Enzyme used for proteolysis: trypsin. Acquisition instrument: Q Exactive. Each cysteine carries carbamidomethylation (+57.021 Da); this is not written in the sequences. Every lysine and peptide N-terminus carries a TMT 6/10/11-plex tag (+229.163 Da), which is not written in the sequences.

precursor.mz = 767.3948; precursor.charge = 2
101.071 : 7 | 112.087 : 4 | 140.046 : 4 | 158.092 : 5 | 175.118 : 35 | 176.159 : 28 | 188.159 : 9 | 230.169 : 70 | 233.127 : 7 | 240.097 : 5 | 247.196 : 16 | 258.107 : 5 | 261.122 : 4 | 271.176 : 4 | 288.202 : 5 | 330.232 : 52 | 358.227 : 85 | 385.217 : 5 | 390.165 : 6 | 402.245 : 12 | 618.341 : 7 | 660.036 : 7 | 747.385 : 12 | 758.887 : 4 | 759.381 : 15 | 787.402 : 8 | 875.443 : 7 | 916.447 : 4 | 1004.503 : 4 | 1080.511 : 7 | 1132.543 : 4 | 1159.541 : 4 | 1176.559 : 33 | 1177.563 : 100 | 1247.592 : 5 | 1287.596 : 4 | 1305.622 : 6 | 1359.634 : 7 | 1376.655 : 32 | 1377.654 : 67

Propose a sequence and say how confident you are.
QPYEQQENLR
Estimated confidence: very high
Other possibilities: none found

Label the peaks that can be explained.
b1 = 358.227; whole tag = 230.169; a1 = 330.232; y1 = 175.118; y9 = 1176.559; y3 = 402.245; b4 = 747.385; y6 = 787.402; b3 = 618.341; int. PY-CO = 233.127; b5 = 875.443; imm(Q) = 101.071; int. PYE = 390.165; y1-NH3 = 158.092; y3-NH3 = 385.217; int. EQ = 258.107; y2 = 288.202; int. EQ-H2O = 240.097; parent-NH3^2 = 758.887; imm(R-NH3) = 112.087; y9-NH3 = 1159.541; y7 = 916.447; int. PY = 261.122; b7 = 1132.543; y2-NH3 = 271.176

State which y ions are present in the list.
y1, y2, y3, y6, y7 and y9.

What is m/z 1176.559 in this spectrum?
At m/z 1176.559: y9, corresponding to the last 9 residues (PYEQQENLR), charge 1+.

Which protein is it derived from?
RRM domain-containing protein (NEMVEDRAFT_v1g113484, A7SCN6), residues 119 to 128.

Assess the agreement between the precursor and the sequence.
With a calculated m/z of 767.3966, the error comes to -2.3 ppm.